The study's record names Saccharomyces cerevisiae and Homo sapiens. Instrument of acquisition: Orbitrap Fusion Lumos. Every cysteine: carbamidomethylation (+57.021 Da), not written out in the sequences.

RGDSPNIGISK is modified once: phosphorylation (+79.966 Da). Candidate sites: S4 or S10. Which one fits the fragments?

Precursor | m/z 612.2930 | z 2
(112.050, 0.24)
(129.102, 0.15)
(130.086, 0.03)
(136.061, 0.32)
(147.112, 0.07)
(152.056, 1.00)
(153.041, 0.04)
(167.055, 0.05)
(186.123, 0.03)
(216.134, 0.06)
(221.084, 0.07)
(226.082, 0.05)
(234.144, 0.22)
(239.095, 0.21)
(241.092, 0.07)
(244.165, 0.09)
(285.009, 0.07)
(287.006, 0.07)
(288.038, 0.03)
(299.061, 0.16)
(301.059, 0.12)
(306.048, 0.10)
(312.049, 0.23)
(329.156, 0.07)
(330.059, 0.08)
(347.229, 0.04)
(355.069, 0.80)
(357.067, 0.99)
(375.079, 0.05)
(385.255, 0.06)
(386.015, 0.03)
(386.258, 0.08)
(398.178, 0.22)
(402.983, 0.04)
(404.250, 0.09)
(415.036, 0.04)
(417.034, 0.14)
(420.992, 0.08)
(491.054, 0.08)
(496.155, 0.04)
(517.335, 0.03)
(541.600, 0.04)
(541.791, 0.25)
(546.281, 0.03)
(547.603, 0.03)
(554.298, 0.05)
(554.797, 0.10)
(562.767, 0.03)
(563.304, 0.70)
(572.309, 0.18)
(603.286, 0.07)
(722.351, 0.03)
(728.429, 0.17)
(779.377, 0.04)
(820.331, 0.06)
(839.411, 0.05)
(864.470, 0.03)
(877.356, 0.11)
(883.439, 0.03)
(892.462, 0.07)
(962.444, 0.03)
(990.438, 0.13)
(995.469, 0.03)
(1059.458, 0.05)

S4 bears the modification, and the peptide is RGDS(ph)PNIGISK. The site that agrees with y2 at 234.144, y7 at 728.429 and b9 at 990.438 is S4 and not S10.

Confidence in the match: almost certain
Assigned peaks:
m/z 563.304: precursor-H3PO4 2+
m/z 234.144: y2
m/z 398.178: b4-H3PO4
m/z 728.429: y7
m/z 129.102: y1-H2O
m/z 990.438: b9
m/z 877.356: b8
m/z 404.250: y4
m/z 329.156: b3
m/z 147.112: y1
m/z 892.462: b9-H3PO4
m/z 603.286: precursor-H2O 2+
m/z 216.134: y2-H2O
m/z 820.331: b7
m/z 1059.458: b10-H2O
m/z 496.155: b4
m/z 779.377: b8-H3PO4
m/z 347.229: y3
m/z 962.444: a9
m/z 722.351: b7-H3PO4
m/z 130.086: y1-NH3
m/z 517.335: y5